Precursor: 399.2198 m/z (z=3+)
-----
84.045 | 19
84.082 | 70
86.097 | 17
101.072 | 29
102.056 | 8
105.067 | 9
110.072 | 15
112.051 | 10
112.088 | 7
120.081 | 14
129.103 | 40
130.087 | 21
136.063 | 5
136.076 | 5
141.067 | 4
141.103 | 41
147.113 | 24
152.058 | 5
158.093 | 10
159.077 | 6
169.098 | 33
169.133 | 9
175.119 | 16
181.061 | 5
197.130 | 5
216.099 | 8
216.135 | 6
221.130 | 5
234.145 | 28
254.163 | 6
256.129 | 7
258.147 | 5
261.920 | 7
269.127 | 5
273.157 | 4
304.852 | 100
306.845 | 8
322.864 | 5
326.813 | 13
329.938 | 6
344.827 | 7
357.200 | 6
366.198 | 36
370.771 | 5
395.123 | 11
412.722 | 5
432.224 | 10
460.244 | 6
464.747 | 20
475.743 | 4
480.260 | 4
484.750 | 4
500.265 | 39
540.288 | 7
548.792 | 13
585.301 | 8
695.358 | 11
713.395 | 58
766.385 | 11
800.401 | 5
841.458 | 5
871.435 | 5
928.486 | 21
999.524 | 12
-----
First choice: VPASQPRPESK
Reliability: secure
Lower-ranked matches: n/a
Formula: C51H86N16O17
Calculated monoisotopic mass: 1194.6357 Da
Explained intensity: 52%
Bonds covered: 8 of 10
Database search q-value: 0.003
Protein: Ras GTPase-activating protein-binding protein 1 (G3BP1, Q13283)
Protein positions: 277-287
Fragment annotation: {"147.11": "y1", "234.15": "y2", "460.24": "y4", "713.40": "y6", "357.20": "y6²⁺", "841.46": "y7", "928.49": "y8", "464.75": "y8²⁺", "999.52": "y9", "500.27": "y9²⁺", "548.79": "y10²⁺", "366.20": "y10³⁺", "197.13": "b2", "129.10": "y1-H2O", "130.09": "y1-NH3", "216.14": "y2-H2O", "412.72": "y7-NH3²⁺", "169.13": "a2", "256.13": "internal PAS", "480.26": "internal PRPE", "84.05": "immonium E-H2O", "84.08": "immonium K-NH3", "101.07": "immonium Q", "102.06": "immonium E", "112.09": "immonium R-NH3"}

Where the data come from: Sample organism: Homo sapiens. Sample conditions: time: 7 h; method: label-free. The digest was prepared with trypsin. Fragmentation | HCD.